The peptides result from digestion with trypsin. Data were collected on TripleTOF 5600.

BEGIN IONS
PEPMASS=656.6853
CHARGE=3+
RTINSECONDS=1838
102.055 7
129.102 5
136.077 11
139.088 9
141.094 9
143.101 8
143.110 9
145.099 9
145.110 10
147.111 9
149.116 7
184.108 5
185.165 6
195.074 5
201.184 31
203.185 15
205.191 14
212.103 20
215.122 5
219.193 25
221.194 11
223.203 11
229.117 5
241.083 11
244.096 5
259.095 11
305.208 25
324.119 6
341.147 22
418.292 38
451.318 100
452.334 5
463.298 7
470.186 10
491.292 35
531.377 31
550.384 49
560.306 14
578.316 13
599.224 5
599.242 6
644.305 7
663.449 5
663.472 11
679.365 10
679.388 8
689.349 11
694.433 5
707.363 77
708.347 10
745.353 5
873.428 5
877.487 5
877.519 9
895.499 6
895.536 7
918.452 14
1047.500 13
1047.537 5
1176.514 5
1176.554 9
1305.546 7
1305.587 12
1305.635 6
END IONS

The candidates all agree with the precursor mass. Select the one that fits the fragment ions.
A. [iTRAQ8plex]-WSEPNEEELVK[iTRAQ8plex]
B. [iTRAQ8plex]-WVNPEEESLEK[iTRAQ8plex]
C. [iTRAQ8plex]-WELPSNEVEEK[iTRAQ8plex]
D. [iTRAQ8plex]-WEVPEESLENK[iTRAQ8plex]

A
For the b and y ions, the match counts are 10 for A, 2 for B, 2 for C and 2 for D.

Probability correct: 0.99
Identified fragments: 102.055: imm. E, 184.108: int(PN-CO), 212.103: int(PN), 341.147: int(EPN), 451.318: y1, 463.298: a1, 470.186: int(EPNE), 491.292: b1, 550.384: y2, 560.306: b2-H2O, 578.316: b2, 663.472: y3, 679.365: a3, 689.349: b3-H2O, 707.363: b3, 918.452: b5, 1047.500: b6, 1176.554: b7, 1305.587: b8